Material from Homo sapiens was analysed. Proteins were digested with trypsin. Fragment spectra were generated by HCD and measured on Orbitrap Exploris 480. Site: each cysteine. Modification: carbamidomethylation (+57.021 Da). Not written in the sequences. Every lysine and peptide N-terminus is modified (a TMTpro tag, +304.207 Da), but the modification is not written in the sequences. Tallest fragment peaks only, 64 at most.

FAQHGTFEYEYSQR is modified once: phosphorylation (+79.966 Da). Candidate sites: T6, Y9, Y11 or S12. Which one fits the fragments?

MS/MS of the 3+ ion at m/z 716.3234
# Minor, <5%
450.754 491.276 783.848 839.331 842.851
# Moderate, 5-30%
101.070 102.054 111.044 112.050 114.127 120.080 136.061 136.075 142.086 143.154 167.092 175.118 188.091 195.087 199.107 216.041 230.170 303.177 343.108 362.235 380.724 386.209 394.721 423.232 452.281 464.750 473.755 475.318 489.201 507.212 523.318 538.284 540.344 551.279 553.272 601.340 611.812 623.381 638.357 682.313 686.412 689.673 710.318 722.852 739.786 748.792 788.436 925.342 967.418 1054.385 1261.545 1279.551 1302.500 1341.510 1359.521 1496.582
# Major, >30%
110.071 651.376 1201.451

When tested against y4 at 553.272 and y5 at 682.313, the placement at Y9 holds and the placement at Y11 does not. Localization to Y9 is in line with y6 at 925.342, y7 at 1054.385 and y8 at 1201.451; localization to T6 is not. With the modification on Y9 there is a fit to y4 at 553.272 and y5 at 682.313; with it on S12 there is not. Answer: Y9 (FAQHGTFEY[+79.9663]EYSQR).

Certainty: 98%
Peak assignments:
175.118 y1
303.177 y2
553.272 y4
682.313 y5
925.342 y6
1054.385 y7
1201.451 y8
1302.500 y9
1359.521 y10
1496.582 y11
748.792 y11(2+)
452.281 b1
523.318 b2
651.376 b3
788.436 b4
394.721 b4(2+)
423.232 b5(2+)
473.755 b6(2+)
611.812 b8(2+)
1341.510 y10-H2O
739.786 y11-H2O(2+)
839.331 y13-H2O(2+)
386.209 b4-NH3(2+)
464.750 b6-H2O(2+)
538.284 b7-H2O(2+)
623.381 a3
710.318 precursor-H2O(3+)
167.092 int. HG-CO
195.087 int. HG
101.070 imm Q
102.054 imm E
110.071 imm H
120.080 imm F
136.075 imm Y
216.041 imm Y(ph)